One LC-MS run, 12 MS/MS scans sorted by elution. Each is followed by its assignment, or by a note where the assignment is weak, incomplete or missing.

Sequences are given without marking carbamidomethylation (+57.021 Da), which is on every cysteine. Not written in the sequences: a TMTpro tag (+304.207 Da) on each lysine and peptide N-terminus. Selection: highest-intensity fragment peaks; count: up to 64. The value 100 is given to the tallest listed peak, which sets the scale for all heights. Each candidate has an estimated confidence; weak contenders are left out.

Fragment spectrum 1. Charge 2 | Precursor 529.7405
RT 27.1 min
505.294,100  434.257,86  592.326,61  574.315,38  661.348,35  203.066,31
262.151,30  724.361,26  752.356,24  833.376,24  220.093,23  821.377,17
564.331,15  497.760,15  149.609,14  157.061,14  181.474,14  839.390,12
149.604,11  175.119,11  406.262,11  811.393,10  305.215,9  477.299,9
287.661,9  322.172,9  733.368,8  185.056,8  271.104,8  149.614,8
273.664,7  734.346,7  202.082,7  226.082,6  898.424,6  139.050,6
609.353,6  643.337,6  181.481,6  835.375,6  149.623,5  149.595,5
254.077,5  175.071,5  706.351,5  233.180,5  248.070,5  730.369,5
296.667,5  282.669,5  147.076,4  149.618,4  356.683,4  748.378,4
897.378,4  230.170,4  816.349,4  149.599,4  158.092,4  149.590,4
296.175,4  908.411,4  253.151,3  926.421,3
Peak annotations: 220.093 (y2) | 434.257 (b1) | 505.294 (b2) | 592.326 (b3) | 752.356 (b4) | 839.390 (b5) | 926.421 (b6) | 202.082 (y2-H2O) | 203.066 (y2-NH3) | 574.315 (b3-H2O) | 734.346 (b4-H2O) | 821.377 (b5-H2O) | 908.411 (b6-H2O) | 406.262 (a1) | 477.299 (a2) | 564.331 (a3) | 724.361 (a4) | 811.393 (a5) | 898.424 (a6) | 147.076 (internal SS-CO) | 157.061 (internal SS-H2O) | 175.071 (internal SS) | 248.070 (internal SC) | 305.215 (intact tag)
Assignment: EASCSSN
Confidence: 99%
Bonds covered: 6 of 6
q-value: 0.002
Termini: one end was not made by the enzyme
Residues whose order the peaks leave open: none

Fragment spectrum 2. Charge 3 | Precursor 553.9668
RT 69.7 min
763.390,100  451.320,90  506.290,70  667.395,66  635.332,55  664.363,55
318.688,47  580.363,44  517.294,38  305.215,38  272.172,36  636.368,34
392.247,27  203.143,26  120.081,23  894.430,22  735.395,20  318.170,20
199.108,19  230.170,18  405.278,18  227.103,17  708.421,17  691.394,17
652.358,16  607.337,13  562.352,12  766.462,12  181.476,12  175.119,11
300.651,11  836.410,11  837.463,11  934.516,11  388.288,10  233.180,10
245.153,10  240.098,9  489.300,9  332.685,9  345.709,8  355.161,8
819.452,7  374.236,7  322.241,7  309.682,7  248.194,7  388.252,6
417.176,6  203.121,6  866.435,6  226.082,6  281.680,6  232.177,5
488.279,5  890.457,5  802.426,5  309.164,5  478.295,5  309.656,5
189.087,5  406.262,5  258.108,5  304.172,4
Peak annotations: 451.320 (y1) | 580.363 (y2) | 667.395 (y3) | 766.462 (y4) | 392.247 (b1) | 506.290 (b2) | 635.332 (b3) | 763.390 (b4) | 894.430 (b5) | 562.352 (y2-H2O) | 281.680 (y2-H2O²⁺) | 488.279 (b2-H2O) | 478.295 (a2) | 607.337 (a3) | 735.395 (a4) | 866.435 (a5) | 240.098 (internal EQ-H2O) | 258.108 (internal EQ) | 305.215 (intact tag)
Assignment: SNEQMVSEK
Confidence: 99%
Bonds covered: 8 of 8
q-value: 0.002
Residues whose order the peaks leave open: none

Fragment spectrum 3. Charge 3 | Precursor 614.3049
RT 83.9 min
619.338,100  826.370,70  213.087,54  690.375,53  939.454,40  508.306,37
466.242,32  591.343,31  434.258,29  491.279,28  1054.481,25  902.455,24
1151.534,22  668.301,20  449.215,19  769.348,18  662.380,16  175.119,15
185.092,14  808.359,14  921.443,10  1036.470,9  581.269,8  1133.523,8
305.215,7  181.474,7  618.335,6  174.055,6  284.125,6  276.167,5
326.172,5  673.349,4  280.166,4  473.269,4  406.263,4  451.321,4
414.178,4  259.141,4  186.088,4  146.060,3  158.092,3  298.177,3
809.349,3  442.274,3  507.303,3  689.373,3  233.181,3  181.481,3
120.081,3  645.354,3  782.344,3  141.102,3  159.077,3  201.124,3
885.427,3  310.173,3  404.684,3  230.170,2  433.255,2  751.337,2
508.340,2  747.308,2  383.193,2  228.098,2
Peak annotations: 175.119 (y1) | 276.167 (y2) | 466.242 (y3) | 581.269 (y4) | 668.301 (y5) | 769.348 (y6) | 826.370 (y7) | 939.454 (y8) | 1054.481 (y9) | 1151.534 (y10) | 434.258 (b1) | 491.279 (b2) | 619.338 (b3) | 690.375 (b4) | 902.455 (b6) | 158.092 (y1-NH3) | 259.141 (y2-NH3) | 449.215 (y3-NH3) | 751.337 (y6-H2O) | 808.359 (y7-H2O) | 809.349 (y7-NH3) | 404.684 (y7-H2O²⁺) | 921.443 (y8-H2O) | 1036.470 (y9-H2O) | 1133.523 (y10-H2O) | 473.269 (b2-H2O) | 673.349 (b4-NH3) | 885.427 (b6-NH3) | 406.263 (a1) | 591.343 (a3) | 662.380 (a4) | 159.077 (internal GT) | 185.092 (internal PD-CO) | 186.088 (internal GQ) | 213.087 (internal PD) | 284.125 (internal APD) | 326.172 (internal PDL) | 383.193 (internal PDLG) | 305.215 (intact tag)
Assignment: EGQAPDLGTSDW(+3.99)TR
Confidence: 90%
Bonds covered: 13 of 13
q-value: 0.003
Residues whose order the peaks leave open: none

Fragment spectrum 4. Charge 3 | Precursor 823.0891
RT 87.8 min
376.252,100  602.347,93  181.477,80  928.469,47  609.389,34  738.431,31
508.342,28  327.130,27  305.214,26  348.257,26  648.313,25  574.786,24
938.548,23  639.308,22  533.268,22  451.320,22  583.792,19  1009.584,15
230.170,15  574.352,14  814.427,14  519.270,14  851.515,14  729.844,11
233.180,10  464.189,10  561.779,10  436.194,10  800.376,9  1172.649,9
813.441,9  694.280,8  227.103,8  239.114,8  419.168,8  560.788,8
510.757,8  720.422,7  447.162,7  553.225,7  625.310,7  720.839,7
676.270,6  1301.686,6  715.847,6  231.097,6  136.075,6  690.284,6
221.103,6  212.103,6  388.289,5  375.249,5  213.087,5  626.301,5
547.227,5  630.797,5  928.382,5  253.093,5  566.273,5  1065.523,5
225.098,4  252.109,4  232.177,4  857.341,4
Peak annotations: 451.320 (y1) | 508.342 (y2) | 609.389 (y3) | 738.431 (y4) | 851.515 (y5) | 938.548 (y6) | 1009.584 (y7) | 1172.649 (y8) | 1301.686 (y9) | 376.252 (b1) | 602.347 (b3) | 814.427 (b5) | 928.469 (b6) | 1065.523 (b7) | 533.268 (b7²⁺) | 583.792 (b8²⁺) | 648.313 (b9²⁺) | 729.844 (b10²⁺) | 720.422 (y4-H2O) | 574.786 (b8-H2O²⁺) | 639.308 (b9-H2O²⁺) | 720.839 (b10-H2O²⁺) | 348.257 (a1) | 574.352 (a3) | 213.087 (internal PN(+0.98)) | 221.103 (internal HT-H2O) | 227.103 (internal PE) | 231.097 (internal TE) | 239.114 (internal HT) | 252.109 (internal NH) | 327.130 (internal PN(+0.98)N) | 464.189 (internal PN(+0.98)NH) | 553.225 (internal PEPN(+0.98)N) | 690.284 (internal PEPN(+0.98)NH) | 694.280 (internal PN(+0.98)NHTE) | 136.075 (imm(Y)) | 305.214 (intact tag)
Assignment: APEPN(+0.98)NHTEYASIETGK
Confidence: 55%
Alternatives: APEPNN(+0.98)HTEYASIETGK (40%)
Too few site-determining ions to place the modification firmly.

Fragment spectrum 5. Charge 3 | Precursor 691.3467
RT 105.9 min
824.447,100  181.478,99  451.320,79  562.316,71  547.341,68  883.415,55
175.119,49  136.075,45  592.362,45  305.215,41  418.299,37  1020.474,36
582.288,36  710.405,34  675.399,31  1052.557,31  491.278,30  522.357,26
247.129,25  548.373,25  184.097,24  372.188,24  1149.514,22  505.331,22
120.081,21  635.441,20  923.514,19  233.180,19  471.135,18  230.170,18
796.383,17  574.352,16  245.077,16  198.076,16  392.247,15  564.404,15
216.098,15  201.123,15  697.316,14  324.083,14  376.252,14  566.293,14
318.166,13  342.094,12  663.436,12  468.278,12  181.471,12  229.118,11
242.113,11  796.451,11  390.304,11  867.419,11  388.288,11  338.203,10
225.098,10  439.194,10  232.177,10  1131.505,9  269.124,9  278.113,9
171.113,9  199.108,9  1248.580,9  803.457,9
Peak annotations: no assignments
Assignment: not identified

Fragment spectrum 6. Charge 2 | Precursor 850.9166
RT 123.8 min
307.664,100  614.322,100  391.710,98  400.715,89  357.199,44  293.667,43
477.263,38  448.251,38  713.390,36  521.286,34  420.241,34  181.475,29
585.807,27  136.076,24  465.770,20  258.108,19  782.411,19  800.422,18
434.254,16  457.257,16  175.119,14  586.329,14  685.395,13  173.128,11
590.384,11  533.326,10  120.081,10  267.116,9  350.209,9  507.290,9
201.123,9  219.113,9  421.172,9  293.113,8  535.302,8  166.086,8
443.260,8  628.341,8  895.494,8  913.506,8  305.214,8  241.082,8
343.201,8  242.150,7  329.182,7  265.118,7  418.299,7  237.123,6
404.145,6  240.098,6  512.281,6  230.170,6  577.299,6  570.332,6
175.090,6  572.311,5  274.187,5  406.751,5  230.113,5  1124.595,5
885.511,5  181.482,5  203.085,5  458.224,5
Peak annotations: 166.086 (y1) | 237.123 (y2) | 420.241 (b1) | 477.263 (b2) | 614.322 (b3) | 713.390 (b4) | 800.422 (b5) | 913.506 (b6) | 457.257 (b6²⁺) | 521.286 (b7²⁺) | 585.807 (b8²⁺) | 219.113 (y2-H2O) | 782.411 (b5-H2O) | 895.494 (b6-H2O) | 448.251 (b6-H2O²⁺) | 512.281 (b7-H2O²⁺) | 577.299 (b8-NH3²⁺) | 586.329 (a3) | 685.395 (a4) | 885.511 (a6) | 329.182 (internal SLQ) | 421.172 (internal QEY) | 458.224 (internal SLQE) | 120.081 (imm(F)) | 136.076 (imm(Y)) | 305.214 (intact tag)
Assignment: DGHVSLQEYMAF
Confidence: 99%
Bonds covered: 10 of 11
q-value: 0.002
Termini: one end was not made by the enzyme
Residues whose order the peaks leave open: Y9-M10

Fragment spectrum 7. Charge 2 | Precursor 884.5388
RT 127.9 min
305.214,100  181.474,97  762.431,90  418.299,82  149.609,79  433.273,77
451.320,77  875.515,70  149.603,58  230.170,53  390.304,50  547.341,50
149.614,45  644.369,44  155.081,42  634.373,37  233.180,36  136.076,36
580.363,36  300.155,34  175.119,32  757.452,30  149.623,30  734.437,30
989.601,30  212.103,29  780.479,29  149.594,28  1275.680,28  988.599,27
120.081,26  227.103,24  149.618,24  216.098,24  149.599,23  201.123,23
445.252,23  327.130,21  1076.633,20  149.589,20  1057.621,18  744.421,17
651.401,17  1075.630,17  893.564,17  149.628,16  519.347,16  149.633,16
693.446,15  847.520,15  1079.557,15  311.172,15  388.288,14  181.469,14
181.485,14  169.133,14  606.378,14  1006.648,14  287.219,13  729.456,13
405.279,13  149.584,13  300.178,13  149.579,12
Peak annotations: 451.320 (y1) | 580.363 (y2) | 693.446 (y3) | 780.479 (y4) | 893.564 (y5) | 1006.648 (y6) | 418.299 (b1) | 547.341 (b2) | 634.373 (b3) | 762.431 (b4) | 875.515 (b5) | 988.599 (b6) | 1075.630 (b7) | 744.421 (b4-H2O) | 1057.621 (b7-H2O) | 390.304 (a1) | 519.347 (a2) | 606.378 (a3) | 734.437 (a4) | 847.520 (a5) | 305.214 (intact tag) | 989.601 (b6 13C) | 1076.633 (b7 13C)
Assignment: LQ(+0.98)SQLLSIEK
Confidence: 75%
Alternatives: LQ(+0.98)SQLLSLEK (25%)
Mass alone cannot separate the I and L versions.

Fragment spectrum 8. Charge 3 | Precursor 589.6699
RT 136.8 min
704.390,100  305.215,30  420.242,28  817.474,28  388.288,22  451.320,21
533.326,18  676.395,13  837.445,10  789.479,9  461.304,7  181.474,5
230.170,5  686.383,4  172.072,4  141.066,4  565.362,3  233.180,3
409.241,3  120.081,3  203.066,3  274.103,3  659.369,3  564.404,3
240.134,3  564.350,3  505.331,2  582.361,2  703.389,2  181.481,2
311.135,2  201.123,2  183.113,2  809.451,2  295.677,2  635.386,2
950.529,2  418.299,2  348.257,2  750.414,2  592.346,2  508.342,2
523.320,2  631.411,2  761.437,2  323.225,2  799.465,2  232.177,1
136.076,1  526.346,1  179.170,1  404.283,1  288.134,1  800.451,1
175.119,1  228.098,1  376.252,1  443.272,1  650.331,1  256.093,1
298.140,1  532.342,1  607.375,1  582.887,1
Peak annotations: 451.320 (y1) | 582.361 (y2) | 750.414 (y4) | 837.445 (y5) | 950.529 (y6) | 420.242 (b1) | 533.326 (b2) | 704.390 (b4) | 817.474 (b5) | 564.350 (y2-H2O) | 635.386 (y3-H2O) | 686.383 (b4-H2O) | 799.465 (b5-H2O) | 800.451 (b5-NH3) | 505.331 (a2) | 676.395 (a4) | 789.479 (a5) | 172.072 (internal GN) | 183.113 (internal IS-H2O) | 201.123 (internal IS) | 256.093 (internal SD(-18.01)A) | 298.140 (internal ISD(-18.01)) | 305.215 (intact tag)
Assignment: DIGNIISD(-18.01)AMK
Confidence: 60%
Alternatives: DIGNIIS(-18.01)DAMK (15%)
Too few site-determining ions to place the modification firmly.

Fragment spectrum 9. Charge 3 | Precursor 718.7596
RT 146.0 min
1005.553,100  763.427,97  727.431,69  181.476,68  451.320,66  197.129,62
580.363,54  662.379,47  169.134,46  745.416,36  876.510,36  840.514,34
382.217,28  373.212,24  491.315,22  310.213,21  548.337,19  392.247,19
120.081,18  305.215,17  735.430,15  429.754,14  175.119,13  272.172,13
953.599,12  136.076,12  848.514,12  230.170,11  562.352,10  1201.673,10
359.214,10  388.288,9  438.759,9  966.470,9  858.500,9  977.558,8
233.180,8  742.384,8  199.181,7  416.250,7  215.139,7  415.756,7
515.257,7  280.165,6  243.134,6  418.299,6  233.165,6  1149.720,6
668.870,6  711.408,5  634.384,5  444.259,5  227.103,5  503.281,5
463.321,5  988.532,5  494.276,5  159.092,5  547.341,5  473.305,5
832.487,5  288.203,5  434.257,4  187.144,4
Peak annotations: 451.320 (y1) | 580.363 (y2) | 727.431 (y3) | 840.514 (y4) | 953.599 (y5) | 1149.720 (y7) | 832.487 (y12²⁺) | 392.247 (b1) | 491.315 (b2) | 548.337 (b3) | 662.379 (b4) | 763.427 (b5) | 876.510 (b6) | 1005.553 (b7) | 1201.673 (b9) | 562.352 (y2-H2O) | 473.305 (b2-H2O) | 745.416 (b5-H2O) | 858.500 (b6-H2O) | 988.532 (b7-NH3) | 463.321 (a2) | 634.384 (a4) | 735.430 (a5) | 848.514 (a6) | 977.558 (a7) | 169.134 (internal PV-CO) | 187.144 (internal TI-CO) | 197.129 (internal PV) | 215.139 (internal TI) | 227.103 (internal EP) | 243.134 (internal IE) | 310.213 (internal PVI) | 120.081 (imm(F)) | 305.215 (intact tag)
Assignment: SVGNTIEPVILFQ(+0.98)K
Confidence: 99%
Bonds covered: 12 of 13
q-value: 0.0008
Residues whose order the peaks leave open: P8-V9

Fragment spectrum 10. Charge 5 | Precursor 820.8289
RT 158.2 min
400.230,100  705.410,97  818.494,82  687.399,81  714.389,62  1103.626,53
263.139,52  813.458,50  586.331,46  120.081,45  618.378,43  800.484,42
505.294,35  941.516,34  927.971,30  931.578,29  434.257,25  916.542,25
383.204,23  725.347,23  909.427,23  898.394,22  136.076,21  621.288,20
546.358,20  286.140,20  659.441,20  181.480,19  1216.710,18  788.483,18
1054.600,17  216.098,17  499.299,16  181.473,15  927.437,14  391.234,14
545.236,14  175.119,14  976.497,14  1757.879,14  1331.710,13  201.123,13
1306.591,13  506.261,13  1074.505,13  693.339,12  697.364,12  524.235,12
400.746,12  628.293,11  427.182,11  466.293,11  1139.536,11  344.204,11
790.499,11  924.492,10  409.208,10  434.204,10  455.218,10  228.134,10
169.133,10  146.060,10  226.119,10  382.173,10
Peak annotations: 175.119 (y1) | 400.230 (y4) | 499.299 (y5) | 586.331 (y6) | 714.389 (y7) | 813.458 (y8) | 941.516 (y9) | 1054.600 (y10) | 1331.710 (y12) | 1757.879 (y16) | 927.971 (y17²⁺) | 976.497 (y18²⁺) | 434.257 (b1) | 505.294 (b2) | 618.378 (b3) | 705.410 (b4) | 818.494 (b5) | 931.578 (b6) | 1103.626 (b8) | 1216.710 (b9) | 383.204 (y4-NH3) | 697.364 (y7-NH3) | 924.492 (y9-NH3) | 687.399 (b4-H2O) | 800.484 (b5-H2O) | 790.499 (a5) | 201.123 (internal LS) | 216.098 (internal NT) | 226.119 (internal PAG) | 228.134 (internal IN) | 286.140 (internal IGD) | 391.234 (internal PPPV) | 409.208 (internal PPVD) | 427.182 (internal PVDD) | 506.261 (internal PPPVD) | 524.235 (internal PPVDD) | 621.288 (internal PPPVDD)
Assignment: EALSIIGDINTTTVSTPMPPPVDDSW(+3.99)LQVQSVPAGR
Confidence: 85%
Bonds covered: 20 of 35
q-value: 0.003
Residues whose order the peaks leave open: G7-D8, N10-M18, P21-D24, S25-W26, P33-G35

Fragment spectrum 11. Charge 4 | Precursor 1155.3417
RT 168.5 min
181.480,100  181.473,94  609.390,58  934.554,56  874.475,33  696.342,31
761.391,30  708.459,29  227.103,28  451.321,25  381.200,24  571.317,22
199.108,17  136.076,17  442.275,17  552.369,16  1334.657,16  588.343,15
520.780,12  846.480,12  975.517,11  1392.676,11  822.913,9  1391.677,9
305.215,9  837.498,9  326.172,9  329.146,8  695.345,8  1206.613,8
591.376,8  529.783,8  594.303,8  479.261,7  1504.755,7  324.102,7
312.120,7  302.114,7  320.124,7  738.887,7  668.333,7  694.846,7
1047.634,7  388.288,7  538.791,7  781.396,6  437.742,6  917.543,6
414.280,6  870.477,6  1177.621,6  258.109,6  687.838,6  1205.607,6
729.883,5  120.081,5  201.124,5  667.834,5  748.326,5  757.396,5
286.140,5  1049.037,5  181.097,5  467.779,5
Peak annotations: 451.321 (y1) | 552.369 (y2) | 609.390 (y3) | 708.459 (y4) | 837.498 (y5) | 934.554 (y6) | 467.779 (y6²⁺) | 1047.634 (y7) | 442.275 (b1) | 571.317 (b2) | 757.396 (b3) | 870.477 (b4) | 591.376 (y3-H2O) | 414.280 (a1) | 286.140 (internal LGD) | 326.172 (internal PEV) | 329.146 (internal AQE) | 120.081 (imm(F)) | 136.076 (imm(Y)) | 305.215 (intact tag)
Assignment: HEWITTEEGIGTVGISN(+0.98)FAQEALGDVVYCSLPEVGTK isolated at M+2
Confidence: 65%
Alternatives: HEWITTEEGIGTVGISNFAQ(+0.98)EALGDVVYCSLPEVGTK isolated at M+2 (15%); HEWITTEEGIGTVGISNFAQEALGDVVYCSLPEVGTK isolated at M+3 (10%)
A deamidated peptide is hard to tell from a heavier isotope of the unmodified one.

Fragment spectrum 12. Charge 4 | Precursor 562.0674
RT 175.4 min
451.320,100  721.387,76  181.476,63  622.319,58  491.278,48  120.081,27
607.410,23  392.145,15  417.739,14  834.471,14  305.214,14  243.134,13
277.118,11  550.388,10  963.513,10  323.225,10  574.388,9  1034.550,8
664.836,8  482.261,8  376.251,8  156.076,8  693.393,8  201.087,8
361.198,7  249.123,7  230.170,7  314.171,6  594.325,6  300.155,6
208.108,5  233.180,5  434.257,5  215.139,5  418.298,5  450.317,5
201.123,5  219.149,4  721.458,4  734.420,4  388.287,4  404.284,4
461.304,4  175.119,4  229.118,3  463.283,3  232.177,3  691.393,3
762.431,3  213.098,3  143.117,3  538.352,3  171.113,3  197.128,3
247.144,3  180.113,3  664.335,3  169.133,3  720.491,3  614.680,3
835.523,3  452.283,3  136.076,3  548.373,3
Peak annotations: 451.320 (y1) | 550.388 (y2) | 607.410 (y3) | 720.491 (y4) | 835.523 (y5) | 762.431 (y11²⁺) | 376.251 (b1) | 491.278 (b2) | 622.319 (b3) | 721.387 (b4) | 834.471 (b5) | 963.513 (b6) | 1034.550 (b7) | 463.283 (a2) | 594.325 (a3) | 693.393 (a4) | 143.117 (internal AV-CO) | 171.113 (internal AV) | 201.087 (internal EA) | 201.123 (internal DL-CO) | 215.139 (internal IE-CO) | 219.149 (internal VF-CO) | 229.118 (internal DL) | 243.134 (internal IE) | 247.144 (internal VF) | 249.123 (internal FE-CO) | 277.118 (internal FE) | 300.155 (internal EAV) | 314.171 (internal IEA) | 392.145 (internal FED) | 120.081 (imm(F)) | 305.214 (intact tag)
Assignment: ADMVIEAVFEDLGVK isolated at M+1
Confidence: 99%
Bonds covered: 12 of 14
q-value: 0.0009
Residues whose order the peaks leave open: V8-E10

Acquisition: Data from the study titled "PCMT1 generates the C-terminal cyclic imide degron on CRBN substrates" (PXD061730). The study's record names Homo sapiens and Mus musculus. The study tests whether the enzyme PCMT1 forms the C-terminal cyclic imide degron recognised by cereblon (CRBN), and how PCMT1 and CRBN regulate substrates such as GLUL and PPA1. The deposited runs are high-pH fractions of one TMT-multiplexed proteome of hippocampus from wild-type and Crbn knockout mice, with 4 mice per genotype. Conditions of this sample: run type: fraction series; material: hippocampus; tmt channels: wild type and Crbn knockout mice (4 each); fraction: 14. Proteins were proteolysed with trypsin. The instrument was Orbitrap Eclipse, and the fragmentation method was HCD.